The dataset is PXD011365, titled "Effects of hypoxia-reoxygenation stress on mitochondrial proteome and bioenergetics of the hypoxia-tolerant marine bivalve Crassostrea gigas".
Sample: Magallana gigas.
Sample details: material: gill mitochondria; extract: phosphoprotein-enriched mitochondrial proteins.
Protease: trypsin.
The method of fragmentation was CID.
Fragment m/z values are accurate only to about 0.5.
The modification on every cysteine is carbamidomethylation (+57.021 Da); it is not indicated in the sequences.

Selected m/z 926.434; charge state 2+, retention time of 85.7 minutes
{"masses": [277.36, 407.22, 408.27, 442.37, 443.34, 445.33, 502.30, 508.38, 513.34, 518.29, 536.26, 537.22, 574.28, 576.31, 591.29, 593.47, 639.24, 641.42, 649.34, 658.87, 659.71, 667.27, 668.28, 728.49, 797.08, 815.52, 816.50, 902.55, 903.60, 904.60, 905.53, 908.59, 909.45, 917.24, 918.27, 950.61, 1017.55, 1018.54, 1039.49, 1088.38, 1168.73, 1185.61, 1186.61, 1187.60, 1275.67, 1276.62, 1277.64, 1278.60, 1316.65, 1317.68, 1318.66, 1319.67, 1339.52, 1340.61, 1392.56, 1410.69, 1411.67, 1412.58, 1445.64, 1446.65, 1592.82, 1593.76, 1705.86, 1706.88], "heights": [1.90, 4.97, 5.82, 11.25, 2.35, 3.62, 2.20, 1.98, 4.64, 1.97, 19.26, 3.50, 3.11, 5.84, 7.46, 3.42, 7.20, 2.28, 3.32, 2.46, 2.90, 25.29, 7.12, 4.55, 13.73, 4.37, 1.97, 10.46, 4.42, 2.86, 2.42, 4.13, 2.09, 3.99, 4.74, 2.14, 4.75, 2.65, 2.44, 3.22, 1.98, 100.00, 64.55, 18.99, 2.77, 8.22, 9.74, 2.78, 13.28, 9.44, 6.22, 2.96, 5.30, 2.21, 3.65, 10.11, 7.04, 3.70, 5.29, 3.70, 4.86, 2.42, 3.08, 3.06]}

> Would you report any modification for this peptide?
No, none to report.

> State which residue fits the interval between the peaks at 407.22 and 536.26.
gap=129.04; residue=glutamate (E); residue mass=129.04

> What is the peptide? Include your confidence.
CVFEMPADSSSQAPVVK
Estimated probability: 0.99

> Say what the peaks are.
442.37 y4, 513.34 y5, 641.42 y6, 728.49 y7, 815.52 y8, 408.27 y8^2, 902.55 y9, 1017.55 y10, 1185.61 y12, 593.47 y12^2, 1316.65 y13, 658.87 y13^2, 1445.64 y14, 1592.82 y15, 797.08 y15^2, 407.22 b3, 536.26 b4, 667.27 b5, 1339.52 b12, 1410.69 b13, 1705.86 b16, 518.29 b4-H2O, 649.34 b5-H2O, 1392.56 b13-H2O, 639.24 a5, 443.34 y4 iso1, 537.22 b4 iso1, 668.28 b5 iso1, 816.50 y8 iso1, 903.60 y9 iso1, 1018.54 y10 iso1, 1186.61 y12 iso1, 1317.68 y13 iso1, 1340.61 b12 iso1, 1411.67 b13 iso1, 1446.65 y14 iso1, 1593.76 y15 iso1, 1706.88 b16 iso1

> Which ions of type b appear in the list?
b3, b4, b5, b12, b13 and b16.

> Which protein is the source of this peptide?
Vesicle-associated membrane protein/synaptobrevin-binding protein (CGI_10015695, K1R586), residues 122 to 138 (other genes whose proteins hold it: 3).

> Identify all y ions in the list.
y4, y5, y6, y7, y8, y9, y10, y12, y13, y14 and y15.

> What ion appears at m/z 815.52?
The peak at m/z 815.52 belongs to y8, i.e. the last 8 residues (SSQAPVVK), charge 1+.